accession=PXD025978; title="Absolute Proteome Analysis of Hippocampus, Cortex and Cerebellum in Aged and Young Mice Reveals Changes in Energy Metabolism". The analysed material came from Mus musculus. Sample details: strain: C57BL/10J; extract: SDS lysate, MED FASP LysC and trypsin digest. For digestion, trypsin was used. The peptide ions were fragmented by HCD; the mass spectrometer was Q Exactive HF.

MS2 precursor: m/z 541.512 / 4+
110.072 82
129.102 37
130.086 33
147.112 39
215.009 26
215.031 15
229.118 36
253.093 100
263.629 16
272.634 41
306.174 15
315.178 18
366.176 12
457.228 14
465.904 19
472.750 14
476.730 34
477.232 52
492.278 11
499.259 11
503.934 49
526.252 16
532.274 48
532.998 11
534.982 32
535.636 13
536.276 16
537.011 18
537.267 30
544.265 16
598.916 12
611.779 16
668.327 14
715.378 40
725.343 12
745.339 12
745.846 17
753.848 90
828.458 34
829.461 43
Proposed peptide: RYHSLGNISRGGSGGNSSNDK, probability 90%
Elemental formula: C86H139N33O33; Calculated monoisotopic mass: 2162.0213 Da; Matched intensity: 44%; Bonds covered: 7 of 20; Neutral mass: 2162.019 Da; Stretches of unproven order: R1-H3, S9-D20
Explained peaks:
147.112  y1
611.779  y13^2
668.327  y14^2
725.343  y15^2
753.848  y16^2
457.228  b3
229.118  b3^2
544.265  b4
272.634  b4^2
129.102  y1-18
130.086  y1-17
745.339  y16-17^2
526.252  b4-18
263.629  b4-18^2
537.011  p-18^4
110.072  H immonium
745.846  y16-17^2 iso1